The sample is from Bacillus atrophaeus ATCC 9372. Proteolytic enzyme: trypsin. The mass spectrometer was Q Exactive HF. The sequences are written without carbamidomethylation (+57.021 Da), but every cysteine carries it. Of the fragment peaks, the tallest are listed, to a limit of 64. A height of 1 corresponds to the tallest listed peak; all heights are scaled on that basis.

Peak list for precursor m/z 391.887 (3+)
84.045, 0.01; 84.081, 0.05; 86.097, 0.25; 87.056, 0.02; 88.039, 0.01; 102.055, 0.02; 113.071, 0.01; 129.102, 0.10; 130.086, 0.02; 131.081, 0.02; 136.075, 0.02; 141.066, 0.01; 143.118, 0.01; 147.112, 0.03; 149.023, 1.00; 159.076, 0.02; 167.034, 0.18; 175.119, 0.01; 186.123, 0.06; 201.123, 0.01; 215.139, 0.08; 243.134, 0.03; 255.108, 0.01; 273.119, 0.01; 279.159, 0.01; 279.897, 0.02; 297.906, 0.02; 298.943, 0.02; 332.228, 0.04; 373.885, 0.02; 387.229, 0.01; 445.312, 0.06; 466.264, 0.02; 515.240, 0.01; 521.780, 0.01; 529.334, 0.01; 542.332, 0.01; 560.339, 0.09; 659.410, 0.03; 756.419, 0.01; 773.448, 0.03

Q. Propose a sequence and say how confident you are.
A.
- LEGTNVDLGKK | almost certain

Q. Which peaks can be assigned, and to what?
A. L/I immonium (86.10); y_1-H2O+ (129.10); y_5+ (560.34); a_2+ (215.14); y_4+ (445.31); K-NH3 immonium (84.08); y_3+ (332.23); b_2+ (243.13); y_1+ (147.11); y_7+ (773.45); y_6+ (659.41); E immonium (102.06); y_1-NH3+ (130.09); N immonium (87.06); y_9++ (466.26); D immonium (88.04); E-H2O immonium (84.05); GTN internal (273.12); y_7++ (387.23); y_5-H2O+ (542.33); y_7-NH3+ (756.42); y_10-H2O++ (521.78); GTN-H2O internal (255.11); b_5+ (515.24)

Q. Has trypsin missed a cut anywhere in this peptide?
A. Total missed: 1 (after K10).

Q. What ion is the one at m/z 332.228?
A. For m/z 332.228, the assignment is y_3+: the last 3 residues (GKK), charge 1+.